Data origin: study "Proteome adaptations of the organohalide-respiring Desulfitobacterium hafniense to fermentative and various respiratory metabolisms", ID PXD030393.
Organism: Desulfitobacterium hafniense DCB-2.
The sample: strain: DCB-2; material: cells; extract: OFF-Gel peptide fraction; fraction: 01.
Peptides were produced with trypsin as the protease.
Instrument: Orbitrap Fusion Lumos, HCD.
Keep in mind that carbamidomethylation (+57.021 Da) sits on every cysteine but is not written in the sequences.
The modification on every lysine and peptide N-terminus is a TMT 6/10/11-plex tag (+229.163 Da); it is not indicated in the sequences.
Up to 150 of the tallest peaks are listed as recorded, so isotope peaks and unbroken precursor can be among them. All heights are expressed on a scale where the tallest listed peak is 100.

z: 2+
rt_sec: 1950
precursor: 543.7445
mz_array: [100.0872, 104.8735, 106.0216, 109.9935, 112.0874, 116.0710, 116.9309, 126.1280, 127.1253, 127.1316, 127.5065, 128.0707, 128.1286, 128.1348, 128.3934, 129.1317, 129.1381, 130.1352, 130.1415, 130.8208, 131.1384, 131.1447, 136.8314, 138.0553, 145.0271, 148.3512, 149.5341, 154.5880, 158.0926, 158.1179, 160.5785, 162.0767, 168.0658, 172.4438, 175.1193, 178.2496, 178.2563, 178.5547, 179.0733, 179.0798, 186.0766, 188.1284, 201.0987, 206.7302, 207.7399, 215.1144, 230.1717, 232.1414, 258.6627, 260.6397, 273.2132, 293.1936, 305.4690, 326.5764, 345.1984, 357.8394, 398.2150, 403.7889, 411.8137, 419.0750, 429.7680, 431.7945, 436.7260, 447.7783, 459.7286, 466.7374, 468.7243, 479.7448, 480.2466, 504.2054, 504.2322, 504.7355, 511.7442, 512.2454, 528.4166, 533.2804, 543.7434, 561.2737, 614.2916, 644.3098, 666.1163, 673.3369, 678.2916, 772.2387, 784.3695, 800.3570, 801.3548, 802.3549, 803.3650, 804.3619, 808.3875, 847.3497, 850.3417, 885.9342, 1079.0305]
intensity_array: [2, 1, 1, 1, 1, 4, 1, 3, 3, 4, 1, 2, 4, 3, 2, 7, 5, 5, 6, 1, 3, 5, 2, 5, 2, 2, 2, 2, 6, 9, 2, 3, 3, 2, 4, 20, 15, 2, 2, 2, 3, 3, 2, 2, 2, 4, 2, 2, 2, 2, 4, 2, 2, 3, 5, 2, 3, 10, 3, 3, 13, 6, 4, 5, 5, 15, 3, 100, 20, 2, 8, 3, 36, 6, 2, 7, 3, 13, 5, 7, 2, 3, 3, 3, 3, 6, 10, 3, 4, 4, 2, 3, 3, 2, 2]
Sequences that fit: {"DSEM(+15.99)M(+15.99)GR": "90%"}
Formula: C38[13C]4H72N11[15N]O17S2
Theoretical neutral mass: 1085.4684 Da
Precursor error: +5.5 ppm
Explained intensity: 28%
Backbone bonds with an ion: 4 of 6
From protein: Protein translocase subunit SecA (secA, Q24MT3)
Organism: Desulfitobacterium hafniense
Neutral mass: 1085.474 Da
Fragment ions: 175.1193 (y(1) +R); 232.1414 (y(2) +G); 345.1984 (b(1) +D); 561.2737 (b(3) +SE); 158.0926 (y(1)-NH3); 215.1144 (y(2)-NH3); 678.2916 (y(6)-CH4SO); 644.3098 (b(4)-CH4SO); 533.2804 (a(3)); 511.7442 (p-CH4SO(2+)); 543.7434 (p(2+)); 112.0874 (imm. R-NH3); 230.1717 (whole tag); 126.1280 (tag reporter); 127.1253 (tag reporter); 127.1316 (tag reporter); 128.1286 (tag reporter); 128.1348 (tag reporter); 129.1317 (tag reporter); 129.1381 (tag reporter); 130.1352 (tag reporter); 130.1415 (tag reporter); 131.1384 (tag reporter); 131.1447 (tag reporter); 512.2454 (p-CH4SO(2+) 13C)